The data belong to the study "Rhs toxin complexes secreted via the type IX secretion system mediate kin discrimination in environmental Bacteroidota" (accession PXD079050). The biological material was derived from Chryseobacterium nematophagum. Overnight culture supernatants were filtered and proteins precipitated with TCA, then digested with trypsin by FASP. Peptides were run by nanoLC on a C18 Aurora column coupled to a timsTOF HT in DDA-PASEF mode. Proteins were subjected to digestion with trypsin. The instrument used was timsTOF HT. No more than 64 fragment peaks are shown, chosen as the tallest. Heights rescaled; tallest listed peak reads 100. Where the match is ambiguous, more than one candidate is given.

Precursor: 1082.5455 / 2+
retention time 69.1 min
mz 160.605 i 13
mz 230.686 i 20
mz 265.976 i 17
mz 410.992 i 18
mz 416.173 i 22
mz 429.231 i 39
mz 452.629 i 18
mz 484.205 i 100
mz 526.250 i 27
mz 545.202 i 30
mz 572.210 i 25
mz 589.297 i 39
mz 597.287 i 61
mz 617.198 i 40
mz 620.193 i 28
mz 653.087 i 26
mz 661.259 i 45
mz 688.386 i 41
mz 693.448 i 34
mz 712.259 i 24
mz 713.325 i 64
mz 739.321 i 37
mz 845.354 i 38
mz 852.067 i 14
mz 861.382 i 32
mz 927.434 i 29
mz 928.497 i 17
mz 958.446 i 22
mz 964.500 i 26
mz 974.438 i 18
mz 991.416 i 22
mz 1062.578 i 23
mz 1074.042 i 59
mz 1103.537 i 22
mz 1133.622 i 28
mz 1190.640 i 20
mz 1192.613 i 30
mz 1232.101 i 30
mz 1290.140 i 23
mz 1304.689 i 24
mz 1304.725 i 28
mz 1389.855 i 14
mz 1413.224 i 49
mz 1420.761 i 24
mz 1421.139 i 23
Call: DADLDMSIIGAVFGAVGTAGQR [probable]
Modified residues: none; Monoisotopic mass: 2163.0630 Da; Intensity explained: 22%; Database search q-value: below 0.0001; Order not fixed by the main ion series: D1-M6, S7-I8, V12-A15, G17-R22
Fragment ions: 589.297 (y6), 661.259 (b6), 688.386 (y7), 861.382 (b8), 974.438 (b9), 1062.578 (y11), 1074.042 (precursor-NH3²⁺), 1133.622 (y12), 1190.640 (y13)